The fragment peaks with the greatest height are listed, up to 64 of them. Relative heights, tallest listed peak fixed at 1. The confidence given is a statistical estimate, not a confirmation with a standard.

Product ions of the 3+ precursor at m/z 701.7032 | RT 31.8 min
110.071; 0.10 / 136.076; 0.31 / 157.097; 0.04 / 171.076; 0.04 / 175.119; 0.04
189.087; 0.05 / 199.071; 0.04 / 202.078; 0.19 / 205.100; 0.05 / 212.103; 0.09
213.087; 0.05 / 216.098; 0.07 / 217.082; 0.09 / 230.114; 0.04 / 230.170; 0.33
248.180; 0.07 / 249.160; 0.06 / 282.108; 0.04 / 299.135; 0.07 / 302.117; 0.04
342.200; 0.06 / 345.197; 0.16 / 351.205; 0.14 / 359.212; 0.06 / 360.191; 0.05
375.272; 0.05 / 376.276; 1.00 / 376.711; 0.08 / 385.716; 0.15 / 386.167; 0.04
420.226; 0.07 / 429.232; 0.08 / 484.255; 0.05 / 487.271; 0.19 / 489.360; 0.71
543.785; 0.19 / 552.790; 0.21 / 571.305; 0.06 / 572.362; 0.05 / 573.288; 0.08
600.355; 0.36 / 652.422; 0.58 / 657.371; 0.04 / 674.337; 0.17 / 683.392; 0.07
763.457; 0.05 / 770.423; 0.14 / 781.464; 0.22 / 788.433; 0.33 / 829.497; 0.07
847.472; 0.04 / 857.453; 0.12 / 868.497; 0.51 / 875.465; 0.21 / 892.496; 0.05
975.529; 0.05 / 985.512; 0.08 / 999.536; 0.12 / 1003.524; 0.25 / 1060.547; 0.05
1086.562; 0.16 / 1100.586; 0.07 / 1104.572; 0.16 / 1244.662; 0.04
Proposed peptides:
1. (tmt)-EQLTSSQTMSEYIK(tmt) (0.99)
Modified residues: a TMT 6/10/11-plex tag on the N-terminus and a TMT 6/10/11-plex tag on K14
Elemental formula: C85[13C]8H153N19[15N]2O31S
Calculated monoisotopic mass: 2102.0971 Da
Share of listed intensity explained: 72%
Cleavages seen: 12 of 13
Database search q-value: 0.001
Protein match: 1-acyl-sn-glycerol-3-phosphate acyltransferase (EU348_03165, A0A411DIK5)
Neutral mass: 2102.088 Da
Peaks accounted for:
376.276,y1
489.360,y2
652.422,y3
868.497,y5
600.355,b3
788.433,b5
230.170,tag ion
136.076,Imm-Y
1003.524,b7
781.464,y4
875.465,b6
487.271,b2
1104.572,b8
1086.562,b8-H2O
770.423,b5-H2O
857.453,b6-H2O
999.536,y6
217.082,int(SE)
212.103,int(QT-H2O)
985.512,b7-H2O
216.098,int(SQ)
1100.586,y7
683.392,b4-H2O
359.212,b1
975.529,a7
189.087,int(TS)
763.457,y4-H2O
572.362,a3
847.472,a6
199.071,int(SE-H2O)
171.076,int(TS-H2O)
230.114,int(QT)

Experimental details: Species sampled: Chryseobacterium sp. P567. Sample details: strain: WX1; material: cells; time: 24 h; medium: doxycycline degradation medium. The peptides come from proteins digested with trypsin. Mass spectrometer Orbitrap Exploris 480, fragmentation HCD.